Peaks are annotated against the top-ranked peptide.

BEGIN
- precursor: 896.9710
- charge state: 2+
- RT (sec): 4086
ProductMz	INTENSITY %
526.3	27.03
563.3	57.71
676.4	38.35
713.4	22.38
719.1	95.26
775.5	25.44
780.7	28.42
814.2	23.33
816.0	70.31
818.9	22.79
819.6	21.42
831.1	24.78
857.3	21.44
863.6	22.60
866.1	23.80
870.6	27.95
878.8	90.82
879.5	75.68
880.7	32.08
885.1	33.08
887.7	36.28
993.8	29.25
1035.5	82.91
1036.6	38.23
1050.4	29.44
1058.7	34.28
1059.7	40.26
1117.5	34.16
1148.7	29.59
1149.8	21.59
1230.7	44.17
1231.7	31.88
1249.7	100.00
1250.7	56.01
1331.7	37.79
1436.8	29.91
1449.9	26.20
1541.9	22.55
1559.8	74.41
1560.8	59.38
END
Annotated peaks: 563.3 [y5], 676.4 [y6], 775.5 [y7], 1035.5 [y9], 1148.7 [y10], 1249.7 [y11], 1449.9 [y13], 1117.5 [b10], 1230.7 [b11], 1331.7 [b12], 1559.8 [b14], 780.7 [y14-18^2], 831.1 [y15-18^2], 526.3 [b5-18], 1541.9 [b14-18], 887.7 [precursor-18^2], 1036.6 [y9 13C], 1149.8 [y10 13C], 1231.7 [b11 13C], 1250.7 [y11 13C], 1560.8 [b14 13C]
Suggested sequence: NTQTVTIEMVLTEVKS
Reliability: 0.99
Elemental formula: C76H133N19O28S
Theoretical neutral mass: 1791.9288 Da
Intensity explained: 55%
Backbone bonds with an ion: 9 of 15
Order not fixed by the main ion series: N1-Q3, T4-V5, E8-M9, E13-V14, K15-S16

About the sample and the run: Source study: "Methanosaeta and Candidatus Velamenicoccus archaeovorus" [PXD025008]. The peptides result from digestion with trypsin. Instrument = LTQ Orbitrap Velos; fragmentation = CID. Fragments were measured at unit resolution, so match them within 0.5 m/z.